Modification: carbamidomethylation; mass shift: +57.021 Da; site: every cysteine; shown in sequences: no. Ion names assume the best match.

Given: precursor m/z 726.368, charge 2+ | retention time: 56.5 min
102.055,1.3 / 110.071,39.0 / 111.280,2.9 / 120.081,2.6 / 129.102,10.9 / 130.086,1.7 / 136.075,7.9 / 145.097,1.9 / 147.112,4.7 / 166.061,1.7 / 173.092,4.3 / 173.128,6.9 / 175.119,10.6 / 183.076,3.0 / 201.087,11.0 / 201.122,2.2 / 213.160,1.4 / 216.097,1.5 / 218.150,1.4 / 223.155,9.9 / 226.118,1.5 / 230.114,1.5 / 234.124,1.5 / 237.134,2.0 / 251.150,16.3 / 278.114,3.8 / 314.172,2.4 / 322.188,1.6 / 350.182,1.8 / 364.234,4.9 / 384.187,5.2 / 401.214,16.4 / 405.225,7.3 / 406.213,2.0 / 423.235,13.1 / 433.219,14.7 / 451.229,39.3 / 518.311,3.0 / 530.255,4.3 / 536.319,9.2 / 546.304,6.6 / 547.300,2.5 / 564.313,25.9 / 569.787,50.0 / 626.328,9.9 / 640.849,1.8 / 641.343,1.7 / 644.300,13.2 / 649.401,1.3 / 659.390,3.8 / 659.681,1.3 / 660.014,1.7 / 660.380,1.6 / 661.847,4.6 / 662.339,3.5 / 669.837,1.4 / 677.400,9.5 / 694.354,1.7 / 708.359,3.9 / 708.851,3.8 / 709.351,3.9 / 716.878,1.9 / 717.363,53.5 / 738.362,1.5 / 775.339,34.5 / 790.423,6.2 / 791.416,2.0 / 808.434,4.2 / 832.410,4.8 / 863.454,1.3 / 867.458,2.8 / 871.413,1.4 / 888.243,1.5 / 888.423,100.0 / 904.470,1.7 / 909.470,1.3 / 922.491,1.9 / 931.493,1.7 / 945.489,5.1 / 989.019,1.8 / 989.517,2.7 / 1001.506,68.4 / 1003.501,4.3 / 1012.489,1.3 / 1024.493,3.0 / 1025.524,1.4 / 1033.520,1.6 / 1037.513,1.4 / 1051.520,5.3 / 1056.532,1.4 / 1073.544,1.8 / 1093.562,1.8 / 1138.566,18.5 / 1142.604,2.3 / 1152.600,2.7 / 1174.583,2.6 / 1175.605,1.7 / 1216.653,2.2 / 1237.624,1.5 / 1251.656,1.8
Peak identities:
- 175.119: y1 +R
- 401.214: y3 +PE
- 530.255: y4 +E
- 644.300: y5 +N
- 775.339: y6 +M
- 888.423: y7 +I
- 1001.506: y8 +I
- 1138.566: y9 +H
- 569.787: y9²⁺
- 1251.656: y10 +L
- 626.328: y10²⁺
- 661.847: y11²⁺ +A
- 201.087: b2 +EA
- 314.172: b3 +L
- 451.229: b4 +H
- 564.313: b5 +I
- 677.400: b6 +I
- 808.434: b7 +M
- 1051.520: b9 +NE
- 384.187: y3-NH3
- 183.076: b2-H2O
- 433.219: b4-H2O
- 546.304: b5-H2O
- 659.390: b6-H2O
- 790.423: b7-H2O
- 904.470: b8-H2O
- 1033.520: b9-H2O
- 102.055: a1
- 173.092: a2
- 423.235: a4
- 536.319: a5
- 649.401: a6
- 717.363: parent-H2O²⁺
- 223.155: int(LH-CO)
- 251.150: int(LH)
- 322.188: int(ALH)
- 364.234: int(LHI)
- 110.071: H immonium
Proposed sequence: EALHIIMNEPER
Posterior probability: 99%
Modified residues: none
Theoretical neutral mass: 1450.7238 Da
Observed mass: 1450.721 Da
Order not fixed by the main ion series: P10-E11

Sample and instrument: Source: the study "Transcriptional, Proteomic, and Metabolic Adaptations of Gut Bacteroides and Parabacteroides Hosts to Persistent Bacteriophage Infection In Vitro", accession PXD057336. Proteins were digested with trypsin. Spectra from Orbitrap Exploris 480, fragmentation method HCD.